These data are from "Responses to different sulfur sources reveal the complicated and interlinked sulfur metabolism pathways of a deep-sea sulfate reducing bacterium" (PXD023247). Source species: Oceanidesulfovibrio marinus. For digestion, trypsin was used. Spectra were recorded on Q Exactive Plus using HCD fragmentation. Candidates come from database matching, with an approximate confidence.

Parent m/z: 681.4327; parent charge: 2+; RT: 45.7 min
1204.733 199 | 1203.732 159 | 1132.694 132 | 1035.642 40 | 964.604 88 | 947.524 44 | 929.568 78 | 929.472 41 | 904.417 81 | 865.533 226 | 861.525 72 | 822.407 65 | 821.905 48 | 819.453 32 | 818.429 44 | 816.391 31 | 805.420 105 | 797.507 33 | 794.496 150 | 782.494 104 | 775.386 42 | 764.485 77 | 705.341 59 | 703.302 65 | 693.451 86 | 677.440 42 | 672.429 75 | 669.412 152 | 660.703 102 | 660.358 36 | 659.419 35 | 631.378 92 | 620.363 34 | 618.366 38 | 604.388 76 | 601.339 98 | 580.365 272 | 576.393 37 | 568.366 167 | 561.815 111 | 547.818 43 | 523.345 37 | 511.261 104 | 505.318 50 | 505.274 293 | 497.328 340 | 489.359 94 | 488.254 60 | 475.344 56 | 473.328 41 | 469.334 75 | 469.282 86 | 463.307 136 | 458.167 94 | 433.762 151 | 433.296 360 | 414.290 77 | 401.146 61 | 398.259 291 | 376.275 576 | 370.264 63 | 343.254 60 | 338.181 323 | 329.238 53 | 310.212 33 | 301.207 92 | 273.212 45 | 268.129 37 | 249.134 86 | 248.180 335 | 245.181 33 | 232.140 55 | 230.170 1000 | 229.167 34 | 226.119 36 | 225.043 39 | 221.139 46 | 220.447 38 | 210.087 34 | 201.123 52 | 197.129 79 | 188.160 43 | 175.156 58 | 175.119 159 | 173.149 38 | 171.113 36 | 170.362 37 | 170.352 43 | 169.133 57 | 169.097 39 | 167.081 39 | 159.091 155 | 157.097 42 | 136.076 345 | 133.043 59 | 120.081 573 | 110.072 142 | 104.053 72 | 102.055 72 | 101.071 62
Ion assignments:
376.275  y1
433.296  y2
580.365  y3
693.451  y4
794.496  y5
865.533  y6
964.604  y7
1035.642  y8
398.259  b2
497.328  b3
568.366  b4
669.412  b5
782.494  b6
929.568  b7
764.485  b6-H2O
370.264  a2
469.334  a3
672.429  precursor-H2O++
120.081  immonium F
230.170  tag ion
Proposed sequence: [TMT6plex]-PAVATIFGK[TMT6plex] (confidence 99%)
PTMs: a TMT 6/10/11-plex tag on the N-terminus and a TMT 6/10/11-plex tag on K9
Formula: C59[13C]8H110N12[15N]2O15
Calculated monoisotopic mass: 1360.8484 Da
Mass error: +1.8 ppm
Intensity explained: 43%
Bond coverage: 8 of 8
Order not fixed by the main ion series: none